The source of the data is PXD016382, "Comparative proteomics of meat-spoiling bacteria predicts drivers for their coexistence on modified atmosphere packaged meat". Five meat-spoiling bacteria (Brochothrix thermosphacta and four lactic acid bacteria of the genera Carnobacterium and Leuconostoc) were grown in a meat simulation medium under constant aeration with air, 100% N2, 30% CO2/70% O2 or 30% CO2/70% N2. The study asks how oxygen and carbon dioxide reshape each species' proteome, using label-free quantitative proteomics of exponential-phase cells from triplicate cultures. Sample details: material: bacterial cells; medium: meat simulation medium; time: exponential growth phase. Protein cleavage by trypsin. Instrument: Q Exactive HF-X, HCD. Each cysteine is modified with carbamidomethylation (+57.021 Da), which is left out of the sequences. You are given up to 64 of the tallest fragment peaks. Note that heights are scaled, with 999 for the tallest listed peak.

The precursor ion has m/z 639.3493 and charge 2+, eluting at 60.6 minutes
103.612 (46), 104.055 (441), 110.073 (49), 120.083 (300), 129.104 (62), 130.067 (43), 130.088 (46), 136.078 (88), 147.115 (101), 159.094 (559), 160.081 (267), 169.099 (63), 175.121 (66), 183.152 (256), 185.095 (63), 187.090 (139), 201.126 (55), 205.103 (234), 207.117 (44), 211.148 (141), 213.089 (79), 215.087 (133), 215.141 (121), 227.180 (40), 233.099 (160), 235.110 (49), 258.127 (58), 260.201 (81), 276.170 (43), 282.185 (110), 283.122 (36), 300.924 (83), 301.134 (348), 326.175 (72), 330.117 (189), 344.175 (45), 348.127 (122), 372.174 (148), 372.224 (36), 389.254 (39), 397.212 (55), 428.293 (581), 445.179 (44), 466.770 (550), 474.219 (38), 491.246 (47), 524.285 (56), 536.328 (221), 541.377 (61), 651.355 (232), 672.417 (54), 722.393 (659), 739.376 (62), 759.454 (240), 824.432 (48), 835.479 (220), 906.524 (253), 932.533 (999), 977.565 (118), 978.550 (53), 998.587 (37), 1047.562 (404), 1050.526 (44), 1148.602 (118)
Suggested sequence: GGWAFSMIPAIK, 0.99
Chemical formula: C61H92N14O14S
Calculated mass: 1276.6638 Da
Precursor error: +15.8 ppm
Share of listed intensity explained: 35%
Bonds covered: 8 of 11
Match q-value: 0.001
Termini: one end was not made by the enzyme
Stretches of unproven order: G1-W3, P9-A10
Fragment ions:
103.612 46 unknown
104.055 441 imm. M
110.073 49 unknown
120.083 300 imm. F
129.104 62 y1-H2O+
130.067 43 unknown
130.088 46 y1-NH3+
136.078 88 unknown
147.115 101 y1+
159.094 559 imm. W
160.081 267 unknown
169.099 63 unknown
175.121 66 unknown
183.152 256 unknown
185.095 63 unknown
187.090 139 unknown
201.126 55 unknown
205.103 234 unknown
207.117 44 unknown
211.148 141 unknown
213.089 79 unknown
215.087 133 unknown
215.141 121 unknown
227.180 40 unknown
233.099 160 unknown
235.110 49 unknown
258.127 58 unknown
260.201 81 y2+
276.170 43 unknown
282.185 110 internal IPA
283.122 36 b3-H2O+
300.924 83 unknown
301.134 348 b3+
326.175 72 unknown
330.117 189 unknown
344.175 45 a4+
348.127 122 unknown
372.174 148 b4+
372.224 36 unknown
389.254 39 unknown
397.212 55 unknown
428.293 581 y4+
445.179 44 unknown
466.770 550 unknown
474.219 38 unknown
491.246 47 unknown
524.285 56 unknown
536.328 221 unknown
541.377 61 y5+
651.355 232 unknown
672.417 54 y6+
722.393 659 unknown
739.376 62 unknown
759.454 240 y7+
824.432 48 unknown
835.479 220 unknown
906.524 253 y8+
932.533 999 unknown
977.565 118 y9+
978.550 53 unknown
998.587 37 unknown
1047.562 404 unknown
1050.526 44 unknown
1148.602 118 unknown